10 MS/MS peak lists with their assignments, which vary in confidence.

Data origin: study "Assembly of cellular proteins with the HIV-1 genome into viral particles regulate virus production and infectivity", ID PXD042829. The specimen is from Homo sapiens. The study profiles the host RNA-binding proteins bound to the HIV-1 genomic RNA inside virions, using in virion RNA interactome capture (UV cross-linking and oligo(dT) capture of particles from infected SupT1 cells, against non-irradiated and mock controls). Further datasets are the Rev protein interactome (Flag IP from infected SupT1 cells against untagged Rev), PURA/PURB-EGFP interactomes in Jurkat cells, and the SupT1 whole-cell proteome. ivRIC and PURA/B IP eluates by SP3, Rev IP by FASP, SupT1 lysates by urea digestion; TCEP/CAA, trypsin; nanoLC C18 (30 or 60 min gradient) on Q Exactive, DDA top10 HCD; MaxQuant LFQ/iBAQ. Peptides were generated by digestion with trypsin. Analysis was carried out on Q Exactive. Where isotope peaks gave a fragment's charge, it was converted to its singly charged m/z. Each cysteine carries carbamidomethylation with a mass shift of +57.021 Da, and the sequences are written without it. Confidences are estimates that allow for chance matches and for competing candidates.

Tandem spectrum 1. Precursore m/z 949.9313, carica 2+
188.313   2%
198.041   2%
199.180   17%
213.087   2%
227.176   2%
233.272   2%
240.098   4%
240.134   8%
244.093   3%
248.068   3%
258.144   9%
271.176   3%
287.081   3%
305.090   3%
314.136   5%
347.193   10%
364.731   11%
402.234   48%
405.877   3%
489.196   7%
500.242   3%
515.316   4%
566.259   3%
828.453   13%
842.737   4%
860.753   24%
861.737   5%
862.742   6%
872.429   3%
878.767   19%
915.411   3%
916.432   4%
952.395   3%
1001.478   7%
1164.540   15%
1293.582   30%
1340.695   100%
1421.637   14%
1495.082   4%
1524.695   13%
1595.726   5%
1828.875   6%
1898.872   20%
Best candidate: ILNEMRDQ(deam)YEQMAEK
Assignment confidence: probable
Close rivals: none in contention
Modified residues: deamidation on Q8
Molecular formula: C79H127N21O29S2
Interpreted peaks:
b10	1293.582
precursor	1898.872
a2	199.180
b9	1164.540
b11	1421.637
y3	347.193
y2-H2O	258.144
b8	1001.478
b7	872.429
b2	227.176

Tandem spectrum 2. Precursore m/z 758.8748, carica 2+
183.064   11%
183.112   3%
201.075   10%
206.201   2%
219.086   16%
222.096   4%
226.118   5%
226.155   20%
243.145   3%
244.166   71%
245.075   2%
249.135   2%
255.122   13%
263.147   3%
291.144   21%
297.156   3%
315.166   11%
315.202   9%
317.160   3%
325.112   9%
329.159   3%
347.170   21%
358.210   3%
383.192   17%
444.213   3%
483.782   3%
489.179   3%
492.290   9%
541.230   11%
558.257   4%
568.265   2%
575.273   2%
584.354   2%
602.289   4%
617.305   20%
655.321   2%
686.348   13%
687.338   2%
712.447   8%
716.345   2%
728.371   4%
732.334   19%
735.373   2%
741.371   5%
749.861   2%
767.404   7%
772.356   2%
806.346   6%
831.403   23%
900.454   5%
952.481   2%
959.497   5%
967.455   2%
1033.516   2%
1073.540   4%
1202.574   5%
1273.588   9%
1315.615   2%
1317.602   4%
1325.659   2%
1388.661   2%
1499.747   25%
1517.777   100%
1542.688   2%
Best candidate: KADEASELACPTPK
Assignment confidence: uncertain
Close rivals: none in contention
Interpreted peaks:
y2	244.166
y2-H2O	226.155
b3	315.166
b12	1273.588
y11	1202.574
y10	1073.540
y12	1317.602
b6	602.289
b4	444.213
b3-H2O	297.156
b2-NH3	183.112
y13	1388.661
y6-H2O	655.321
precursor-H2O++	749.861

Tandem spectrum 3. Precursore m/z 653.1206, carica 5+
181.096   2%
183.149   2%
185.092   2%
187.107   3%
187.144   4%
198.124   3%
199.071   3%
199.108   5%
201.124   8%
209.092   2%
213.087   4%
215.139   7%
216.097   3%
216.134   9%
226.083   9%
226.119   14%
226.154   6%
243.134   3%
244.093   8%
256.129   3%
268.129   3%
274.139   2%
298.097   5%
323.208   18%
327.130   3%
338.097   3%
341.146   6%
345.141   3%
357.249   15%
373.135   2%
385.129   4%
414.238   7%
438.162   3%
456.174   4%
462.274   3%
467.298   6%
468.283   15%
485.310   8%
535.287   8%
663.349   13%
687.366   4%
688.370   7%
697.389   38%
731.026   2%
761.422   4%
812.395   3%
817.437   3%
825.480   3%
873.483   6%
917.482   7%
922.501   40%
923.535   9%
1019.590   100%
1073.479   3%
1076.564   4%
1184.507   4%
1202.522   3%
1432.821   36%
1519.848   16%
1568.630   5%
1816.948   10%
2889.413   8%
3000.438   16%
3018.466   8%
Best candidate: (carb)-SLENETLNKEEDCHSPTSKPPKPDQPLK
Assignment confidence: outside chance
Close rivals: none in contention
Interpreted peaks:
y9	1019.590
y6	697.389
y13	1432.821
int(KPP)	323.208
y14	1519.848
y26-H2O	3000.438
y3	357.249
y4-NH3	468.283
b2-H2O	226.119
int(PPKPDQ)	663.349
y16	1816.948
a2	216.134
int(EN-H2O)	226.083
y26	3018.466
y25	2889.413
int(EN)	244.093
int(PPKPD)	535.287
y4	485.310
int(TL)	215.139
int(PTSK)	414.238
int(PDQ)	341.146
int(KP)	226.154
y4-H2O	467.298
int(CH)	298.097
int(PT)	199.108
int(TL-CO)	187.144
int(PD)	213.087
int(CHS)	385.129
int(EN-CO)	216.097
int(NET-H2O)	327.130
y7	825.480
int(NET)	345.141
int(LE)	243.134
int(SP)	185.092
int(ENE)	373.135
int(PT-H2O)	181.096

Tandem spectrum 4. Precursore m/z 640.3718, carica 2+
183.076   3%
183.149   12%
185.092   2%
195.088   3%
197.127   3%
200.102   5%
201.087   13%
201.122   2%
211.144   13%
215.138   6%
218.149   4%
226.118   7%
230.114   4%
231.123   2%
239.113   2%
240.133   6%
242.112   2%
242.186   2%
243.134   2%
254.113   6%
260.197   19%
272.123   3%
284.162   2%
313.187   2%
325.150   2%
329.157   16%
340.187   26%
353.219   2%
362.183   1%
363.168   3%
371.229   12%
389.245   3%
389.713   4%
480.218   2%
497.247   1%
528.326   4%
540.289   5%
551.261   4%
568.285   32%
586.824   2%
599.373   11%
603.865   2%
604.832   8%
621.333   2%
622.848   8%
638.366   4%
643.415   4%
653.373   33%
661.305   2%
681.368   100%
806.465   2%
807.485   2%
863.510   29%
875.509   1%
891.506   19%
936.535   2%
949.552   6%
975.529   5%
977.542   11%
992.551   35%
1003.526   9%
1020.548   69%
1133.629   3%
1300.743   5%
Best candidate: (carb)-ERPAAIPIEIK
Assignment confidence: favoured
Close rivals: none in contention
Interpreted peaks:
b6	681.368
b9	1020.548
a9	992.551
a6	653.373
b5	568.285
a8	863.510
int(PIE)	340.187
y2	260.197
b8	891.506
b2	329.157
int(IP)	211.144
int(IP-CO)	183.149
y3-H2O	371.229
y5	599.373
b9-NH3	1003.526
int(IE-CO)	215.138
int(PAA)	240.133
a5	540.289
b7++	389.713
b5-NH3	551.261
b10	1133.629
b4-NH3	480.218
int(IE)	243.134
y2-H2O	242.186
int(PAAI)	353.219
b4	497.247

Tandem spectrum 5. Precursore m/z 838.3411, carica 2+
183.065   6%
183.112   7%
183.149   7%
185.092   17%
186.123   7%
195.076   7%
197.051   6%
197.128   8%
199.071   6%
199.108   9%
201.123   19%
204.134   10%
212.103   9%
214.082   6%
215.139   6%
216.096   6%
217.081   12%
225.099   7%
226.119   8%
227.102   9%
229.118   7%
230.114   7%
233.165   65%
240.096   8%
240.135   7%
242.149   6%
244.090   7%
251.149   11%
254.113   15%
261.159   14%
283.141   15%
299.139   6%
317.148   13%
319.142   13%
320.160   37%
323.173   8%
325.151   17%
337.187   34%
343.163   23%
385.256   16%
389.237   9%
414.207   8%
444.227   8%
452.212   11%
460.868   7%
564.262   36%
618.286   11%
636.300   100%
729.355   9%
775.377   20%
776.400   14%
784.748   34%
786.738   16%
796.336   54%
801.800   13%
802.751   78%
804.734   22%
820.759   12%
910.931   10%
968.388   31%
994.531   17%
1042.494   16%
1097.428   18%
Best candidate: LFGNM(ox)EGDCPSDW(kyn)K
Assignment confidence: probable
Close rivals: none in contention
Modified residues: oxidation on M5 and oxidation to kynurenine on W13
Molecular formula: C70H102N18O26S2
Interpreted peaks:
y5	636.300
a2	233.165
y6	796.336
y2-NH3	320.160
y2	337.187
y8	968.388
y9	1097.428
b2	261.159
int(FGN)	319.142
y3	452.212
y5-H2O	618.286
b4-H2O	414.207

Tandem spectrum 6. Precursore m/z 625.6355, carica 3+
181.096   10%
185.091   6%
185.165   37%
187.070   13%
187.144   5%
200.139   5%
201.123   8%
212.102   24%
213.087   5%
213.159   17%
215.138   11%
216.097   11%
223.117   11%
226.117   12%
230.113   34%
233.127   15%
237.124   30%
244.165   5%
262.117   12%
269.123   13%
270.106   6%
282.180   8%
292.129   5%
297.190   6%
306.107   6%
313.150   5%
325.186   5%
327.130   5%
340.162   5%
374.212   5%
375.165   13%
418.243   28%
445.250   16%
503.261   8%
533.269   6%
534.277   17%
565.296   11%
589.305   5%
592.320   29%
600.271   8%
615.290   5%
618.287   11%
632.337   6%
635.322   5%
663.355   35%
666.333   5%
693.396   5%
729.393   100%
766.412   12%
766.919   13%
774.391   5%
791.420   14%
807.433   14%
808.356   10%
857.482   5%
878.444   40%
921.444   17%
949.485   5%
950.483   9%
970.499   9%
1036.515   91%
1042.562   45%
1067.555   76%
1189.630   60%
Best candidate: ADTQTYQPYNKDW(kyn)IK
Assignment confidence: outside chance
Close rivals: none in contention
Interpreted peaks:
y8	1067.555
y8++	534.277
y6	807.433
b2	187.070
y4	565.296
b7	808.356
y7	970.499
b3-H2O	270.106
y5	693.396
y9-H2O++	589.305

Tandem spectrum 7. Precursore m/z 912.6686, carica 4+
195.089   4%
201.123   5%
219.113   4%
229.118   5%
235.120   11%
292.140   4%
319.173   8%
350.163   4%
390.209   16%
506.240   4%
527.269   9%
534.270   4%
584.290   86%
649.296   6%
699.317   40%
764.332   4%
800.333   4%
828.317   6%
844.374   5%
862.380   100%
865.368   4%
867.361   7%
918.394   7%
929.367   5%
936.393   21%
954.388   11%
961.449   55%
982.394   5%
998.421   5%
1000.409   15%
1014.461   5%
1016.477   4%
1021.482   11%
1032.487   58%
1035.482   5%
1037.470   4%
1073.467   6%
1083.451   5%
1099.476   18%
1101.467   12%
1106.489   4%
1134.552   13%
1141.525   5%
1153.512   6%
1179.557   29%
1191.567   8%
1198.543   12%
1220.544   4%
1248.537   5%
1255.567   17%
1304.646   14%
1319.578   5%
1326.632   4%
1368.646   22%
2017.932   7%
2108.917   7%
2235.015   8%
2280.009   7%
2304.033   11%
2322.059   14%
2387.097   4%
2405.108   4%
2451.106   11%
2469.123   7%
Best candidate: VEM(ox)EDAHTAVVGIPHGLEDW(diox)SFFAVYDGHAGSR
Assignment confidence: favoured
Close rivals: none in contention
Interpreted peaks:
y8	862.380
y6	584.290
y10	1032.487
y9	961.449
y7	699.317
y11	1179.557
b13	1368.646
b10	1099.476
b12	1255.567
y4	390.209
b9	1000.409
b13-CH4SO	1304.646
b11	1198.543
b22-H2O	2451.106
b21-H2O	2304.033
int(PH)	235.120
y5	527.269
y3	319.173
b20	2235.015
b12-CH4SO	1191.567
y20	2280.009
b22	2469.123
int(PHGLED)	649.296
b7	828.317
b10-CH4SO	1035.482
b9-H2O	982.394
b8	929.367
y8-H2O	844.374
a2	201.123
b2	229.118
y15-NH3++	865.368
int(PHG)	292.140
b22-CH4SO	2405.108
int(PHGLE)	534.270
int(HG)	195.089
y7++	350.163
y12	1326.632
int(FA)	219.113

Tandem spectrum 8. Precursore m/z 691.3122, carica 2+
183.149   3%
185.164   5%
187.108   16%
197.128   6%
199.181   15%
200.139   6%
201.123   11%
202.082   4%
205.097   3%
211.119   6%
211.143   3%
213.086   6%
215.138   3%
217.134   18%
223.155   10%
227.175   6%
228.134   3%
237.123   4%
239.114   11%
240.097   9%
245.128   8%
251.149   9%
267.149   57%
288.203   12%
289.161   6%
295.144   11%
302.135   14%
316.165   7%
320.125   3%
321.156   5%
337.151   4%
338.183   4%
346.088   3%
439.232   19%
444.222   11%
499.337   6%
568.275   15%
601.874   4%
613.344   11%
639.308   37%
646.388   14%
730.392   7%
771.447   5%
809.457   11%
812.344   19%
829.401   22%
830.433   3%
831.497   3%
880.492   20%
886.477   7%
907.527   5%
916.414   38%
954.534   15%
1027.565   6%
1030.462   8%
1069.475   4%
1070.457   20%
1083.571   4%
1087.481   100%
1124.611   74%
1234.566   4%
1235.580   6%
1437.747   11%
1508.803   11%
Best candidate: FFGNSW(kyn)AETYR
Assignment confidence: probable
Close rivals: none in contention
Modified residues: oxidation to kynurenine on W6
Molecular formula: C64H84N16O19
Interpreted peaks:
y9	1087.481
a2	267.149
y7	916.414
y5	639.308
y9-NH3	1070.457
y3	439.232
y4	568.275
int(AET)	302.135
b2	295.144
y8	1030.462
y2-NH3	321.156
y2	338.183
y10	1234.566
y9-H2O	1069.475
int(NS)	202.082
int(FG)	205.097

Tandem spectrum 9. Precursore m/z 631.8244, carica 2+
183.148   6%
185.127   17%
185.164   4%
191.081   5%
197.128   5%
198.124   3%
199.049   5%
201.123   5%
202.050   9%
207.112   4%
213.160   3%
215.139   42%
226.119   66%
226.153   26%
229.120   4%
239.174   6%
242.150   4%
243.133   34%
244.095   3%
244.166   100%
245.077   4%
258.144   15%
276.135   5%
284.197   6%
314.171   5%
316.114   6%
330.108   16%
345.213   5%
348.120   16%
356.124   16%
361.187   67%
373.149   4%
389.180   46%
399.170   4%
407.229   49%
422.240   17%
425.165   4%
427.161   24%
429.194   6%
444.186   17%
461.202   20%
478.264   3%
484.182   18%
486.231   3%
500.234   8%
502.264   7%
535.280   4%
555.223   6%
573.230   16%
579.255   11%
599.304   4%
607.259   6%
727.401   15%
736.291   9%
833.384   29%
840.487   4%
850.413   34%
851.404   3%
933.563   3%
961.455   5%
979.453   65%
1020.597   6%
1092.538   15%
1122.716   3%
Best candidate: VAIEW(diox)PGAYPK
Assignment confidence: probable
Close rivals: none in contention
Modified residues: dioxidation on W5
Molecular formula: C60H87N13O17
Interpreted peaks:
y2	244.166
int(PGA)	226.119
y8	979.453
y3	407.229
int(PGAY)	389.180
y7	850.413
y7-NH3	833.384
y2-H2O	226.153
int(IEW(diox))	461.202
int(W(diox)PGA)	444.186
y9	1092.538
b3	284.197
int(AIE)	314.171
int(W(diox)PG)	373.149
y4	478.264
int(PGAYP)	486.231

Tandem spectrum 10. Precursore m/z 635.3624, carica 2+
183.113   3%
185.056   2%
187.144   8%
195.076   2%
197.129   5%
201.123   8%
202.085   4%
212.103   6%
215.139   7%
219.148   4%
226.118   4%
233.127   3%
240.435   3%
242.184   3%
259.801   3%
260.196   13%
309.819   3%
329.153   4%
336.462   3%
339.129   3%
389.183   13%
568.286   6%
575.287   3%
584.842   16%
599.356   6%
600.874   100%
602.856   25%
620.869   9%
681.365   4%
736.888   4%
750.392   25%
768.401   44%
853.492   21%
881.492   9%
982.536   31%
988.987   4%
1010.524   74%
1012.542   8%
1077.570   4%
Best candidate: (carb)-ERPAAISIEIK
Assignment confidence: uncertain
Close rivals: none in contention
Interpreted peaks:
b9	1010.524
b7	768.401
a9	982.536
b7-H2O	750.392
a8	853.492
y2	260.196
b8	881.492
b5	568.286
b2	329.153
b6	681.365
y2-H2O	242.184